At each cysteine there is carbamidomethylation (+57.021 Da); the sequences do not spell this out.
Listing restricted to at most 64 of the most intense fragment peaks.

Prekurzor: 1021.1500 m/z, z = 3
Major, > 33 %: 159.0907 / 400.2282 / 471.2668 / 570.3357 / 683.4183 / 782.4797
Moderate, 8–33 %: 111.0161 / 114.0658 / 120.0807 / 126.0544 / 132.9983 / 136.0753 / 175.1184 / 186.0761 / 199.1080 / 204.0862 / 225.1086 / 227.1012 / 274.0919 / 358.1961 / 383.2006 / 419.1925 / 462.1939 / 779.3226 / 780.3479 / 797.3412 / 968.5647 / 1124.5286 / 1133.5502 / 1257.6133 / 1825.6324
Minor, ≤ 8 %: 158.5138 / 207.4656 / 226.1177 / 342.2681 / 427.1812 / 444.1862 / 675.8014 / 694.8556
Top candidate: GSFTSPGYPGTYPNNTYCEWVLVAPAGR
ID confidence: 90%
Lower-ranked matches: none
Mods: only the fixed ones; Elemental formula: C139H197N35O42S; Calculated mass: 3060.4076 Da; Precursor error: +6.7 ppm; Backbone bonds with an ion: 8 of 27; Source protein: Cubilin (CUBN, O60494); Residues: 3520-3547; Taxon: Homo sapiens; Neutral mass: 3060.428 Da
Fragment ions:
- 120.0807: imm F
- 136.0753: imm Y
- 159.0907: imm W
- 175.1184: y1
- 226.1177: int. PAG
- 383.2006: y4-NH3
- 400.2282: y4
- 419.1925: int. YPGT
- 462.1939: b5-H2O
- 471.2668: y5
- 570.3357: y6
- 683.4183: y7
- 782.4797: y8
- 797.3412: b8
- 968.5647: y9
- 1124.5286: y20-NH3^2

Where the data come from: Species of origin: Homo sapiens. The sample: material: urine; clinical group: healthy; extract: protein fraction (ultrafiltration retentate, digested); fraction: fraction 3-5; method: LC-MS/MS, Q Exactive. Fragment ions were generated by HCD.